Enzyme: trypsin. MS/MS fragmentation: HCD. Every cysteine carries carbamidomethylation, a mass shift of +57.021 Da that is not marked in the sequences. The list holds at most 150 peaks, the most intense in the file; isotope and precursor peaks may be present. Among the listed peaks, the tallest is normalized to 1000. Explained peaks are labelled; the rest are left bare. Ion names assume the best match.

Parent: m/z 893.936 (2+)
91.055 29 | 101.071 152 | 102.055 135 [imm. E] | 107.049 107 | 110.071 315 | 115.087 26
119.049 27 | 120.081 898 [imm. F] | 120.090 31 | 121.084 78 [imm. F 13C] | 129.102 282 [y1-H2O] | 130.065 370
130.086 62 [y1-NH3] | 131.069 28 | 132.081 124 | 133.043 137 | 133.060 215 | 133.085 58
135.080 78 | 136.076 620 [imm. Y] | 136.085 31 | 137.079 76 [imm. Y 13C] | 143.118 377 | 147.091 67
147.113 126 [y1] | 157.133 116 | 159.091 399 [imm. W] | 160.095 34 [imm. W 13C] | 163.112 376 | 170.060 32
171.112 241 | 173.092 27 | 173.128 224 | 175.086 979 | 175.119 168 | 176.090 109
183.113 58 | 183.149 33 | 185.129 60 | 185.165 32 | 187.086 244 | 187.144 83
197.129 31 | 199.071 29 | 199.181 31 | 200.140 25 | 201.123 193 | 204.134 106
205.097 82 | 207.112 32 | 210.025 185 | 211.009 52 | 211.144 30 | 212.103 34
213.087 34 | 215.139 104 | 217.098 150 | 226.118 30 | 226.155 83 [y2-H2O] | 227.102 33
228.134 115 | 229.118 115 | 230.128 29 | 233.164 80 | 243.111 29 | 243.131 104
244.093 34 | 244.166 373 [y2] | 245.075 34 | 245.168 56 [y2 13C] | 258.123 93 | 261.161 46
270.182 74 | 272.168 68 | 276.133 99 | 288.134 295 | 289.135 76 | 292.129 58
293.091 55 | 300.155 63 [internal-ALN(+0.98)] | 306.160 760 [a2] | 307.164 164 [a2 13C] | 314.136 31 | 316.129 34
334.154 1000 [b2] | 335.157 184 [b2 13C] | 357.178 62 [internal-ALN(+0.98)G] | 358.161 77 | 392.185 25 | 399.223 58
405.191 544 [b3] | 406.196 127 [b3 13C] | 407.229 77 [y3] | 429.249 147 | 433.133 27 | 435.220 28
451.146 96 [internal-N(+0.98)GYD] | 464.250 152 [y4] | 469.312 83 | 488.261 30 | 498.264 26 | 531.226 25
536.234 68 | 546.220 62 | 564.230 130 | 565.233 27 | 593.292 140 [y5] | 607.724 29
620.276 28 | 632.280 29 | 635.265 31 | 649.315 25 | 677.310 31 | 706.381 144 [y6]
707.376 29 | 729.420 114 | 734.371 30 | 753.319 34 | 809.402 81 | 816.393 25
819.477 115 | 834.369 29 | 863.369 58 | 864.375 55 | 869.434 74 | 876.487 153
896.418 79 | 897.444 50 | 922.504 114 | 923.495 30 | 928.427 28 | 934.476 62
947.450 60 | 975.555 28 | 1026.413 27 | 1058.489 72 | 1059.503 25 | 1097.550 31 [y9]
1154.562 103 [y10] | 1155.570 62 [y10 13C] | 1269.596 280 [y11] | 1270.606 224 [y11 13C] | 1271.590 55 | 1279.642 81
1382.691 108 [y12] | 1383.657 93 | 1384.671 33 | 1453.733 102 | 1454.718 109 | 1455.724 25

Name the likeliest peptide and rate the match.
FWALN(+0.98)GYDILEGYPK
Reliability: near certain

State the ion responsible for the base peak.
You are looking at b2 at m/z 334.154, which corresponds to the first 2 residues (FW), charge 1+.

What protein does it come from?
Collagenase 3 (MMP13, P45452), residues 354 to 368.

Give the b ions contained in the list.
b2 and b3.

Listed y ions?
y1, y2, y3, y4, y5, y6, y9, y10, y11 and y12.